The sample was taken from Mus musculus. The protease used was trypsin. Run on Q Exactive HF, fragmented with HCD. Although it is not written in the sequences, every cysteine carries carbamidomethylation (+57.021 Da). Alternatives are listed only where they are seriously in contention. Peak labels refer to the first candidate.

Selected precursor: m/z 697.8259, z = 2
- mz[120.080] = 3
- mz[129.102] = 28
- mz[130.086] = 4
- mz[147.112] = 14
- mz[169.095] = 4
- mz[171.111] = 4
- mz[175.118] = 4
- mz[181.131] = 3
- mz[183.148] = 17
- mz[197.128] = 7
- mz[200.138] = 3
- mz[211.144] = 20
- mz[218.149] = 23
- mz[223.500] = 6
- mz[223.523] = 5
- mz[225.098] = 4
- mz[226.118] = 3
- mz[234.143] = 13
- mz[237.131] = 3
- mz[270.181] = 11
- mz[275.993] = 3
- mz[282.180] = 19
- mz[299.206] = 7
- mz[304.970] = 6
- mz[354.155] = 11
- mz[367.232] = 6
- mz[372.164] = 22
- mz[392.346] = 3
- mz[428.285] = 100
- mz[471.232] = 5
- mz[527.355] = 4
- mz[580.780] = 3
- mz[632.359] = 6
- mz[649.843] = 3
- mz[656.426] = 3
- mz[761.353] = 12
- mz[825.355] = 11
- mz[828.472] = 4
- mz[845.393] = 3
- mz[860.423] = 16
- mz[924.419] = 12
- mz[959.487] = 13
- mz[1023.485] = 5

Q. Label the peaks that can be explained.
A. [(175.118, "y1 +R"), (825.355, "y6"), (924.419, "y7 +V"), (1023.485, "y8 +V"), (580.780, "y9++ +H"), (372.164, "b3 +FSH"), (471.232, "b4 +V"), (761.353, "y6-CH4SO"), (860.423, "y7-CH4SO"), (959.487, "y8-CH4SO"), (354.155, "b3-H2O"), (120.080, "imm F")]

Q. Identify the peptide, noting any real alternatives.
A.
  FSHVVWTESM[+15.9949]R (near certain)

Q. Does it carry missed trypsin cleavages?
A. Zero.

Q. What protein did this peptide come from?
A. Midasin (Mdn1, A2ANY6), residues 1356 to 1366.